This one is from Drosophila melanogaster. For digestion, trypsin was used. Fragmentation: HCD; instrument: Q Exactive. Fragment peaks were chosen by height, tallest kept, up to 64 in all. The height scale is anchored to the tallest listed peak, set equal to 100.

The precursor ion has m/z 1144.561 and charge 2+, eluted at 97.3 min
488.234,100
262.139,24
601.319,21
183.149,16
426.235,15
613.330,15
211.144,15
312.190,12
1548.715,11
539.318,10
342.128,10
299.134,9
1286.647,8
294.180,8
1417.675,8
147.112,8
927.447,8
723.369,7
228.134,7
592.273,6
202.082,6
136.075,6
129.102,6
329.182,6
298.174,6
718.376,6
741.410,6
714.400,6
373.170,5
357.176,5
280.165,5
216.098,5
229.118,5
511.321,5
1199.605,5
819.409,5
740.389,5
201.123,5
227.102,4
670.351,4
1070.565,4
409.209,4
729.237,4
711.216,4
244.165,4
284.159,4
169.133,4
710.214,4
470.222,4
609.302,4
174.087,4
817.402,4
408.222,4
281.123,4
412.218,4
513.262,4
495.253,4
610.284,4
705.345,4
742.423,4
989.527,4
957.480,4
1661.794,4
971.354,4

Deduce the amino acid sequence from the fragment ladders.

A precursor at m/z 1144.561 with charge 2+ means a neutral mass of 2287.107 Da.

y ladder, read from the C-terminal end, beginning with water plus a proton (19.018):
y1 147.112: +128.094 = K
y2 262.139: +115.027 = D
y4 488.234: +226.095 = a gap that may be E + P (this step gives no order)
y5 601.319: +113.085 = L/I
y6 714.400: +113.081 = L/I
y8 957.480: +243.080 = a gap that may be D + Q, or E + N (this step gives no order)
y9 1070.565: +113.085 = L/I
y10 1199.605: +129.040 = E
y11 1286.647: +87.042 = S
y12 1417.675: +131.028 = M
y13 1548.715: +131.040 = M
y14 1661.794: +113.079 = L/I
Gap from the last y ion to MH+: 626.32 = a gap that this step does not resolve

b ladder, read from the N-terminal end, beginning with a proton (1.007):
b2 202.082: +201.075 = a gap that may be N + S (this step gives no order)
b3 299.134: +97.052 = P
b4 412.218: +113.084 = L/I
b5 513.262: +101.044 = T
b7 740.389: +227.127 = a gap that may be A + R, or L/I + N, or Q + V (this step gives no order)

Across the two ladders, b 513.262 to the complement of y 1661.794: 114.07 = N

From these steps alone: {201.075}PLTNLMMSEL{243.080}LL{226.095}DK. L is written for L/I.

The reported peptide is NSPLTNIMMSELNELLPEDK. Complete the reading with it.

Gap 201.075 -> NS (201.075)
Gap 243.080 -> NE (243.086)
Gap 226.095 -> PE (226.095)
Peptide mass: 2287.108 Da (calculated).

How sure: firm
Peak assignments: 488.234 = y4, 262.139 = y2, 601.319 = y5, 183.149 = int. PL-CO, 426.235 = int. PLTN, 211.144 = int. PL, 312.190 = int. PLT, 1548.715 = y13, 539.318 = int. PLTNI, 342.128 = int. PED, 299.134 = b3, 1286.647 = y11, 294.180 = int. PLT-H2O, 1417.675 = y12, 147.112 = y1, 723.369 = b7-NH3, 228.134 = int. NI, 202.082 = b2, 129.102 = y1-H2O, 329.182 = int. LTN, 298.174 = int. SPL, 714.400 = y6, 373.170 = y3-H2O, 357.176 = int. ELN, 280.165 = int. SPL-H2O, 216.098 = int. TN, 1199.605 = y10, 740.389 = b7, 227.102 = int. PE, 1070.565 = y9, 470.222 = y4-H2O, 609.302 = b6-H2O, 174.087 = a2, 281.123 = b3-H2O, 412.218 = b4, 513.262 = b5, 495.253 = b5-H2O, 610.284 = b6-NH3, 957.480 = y8, 1661.794 = y14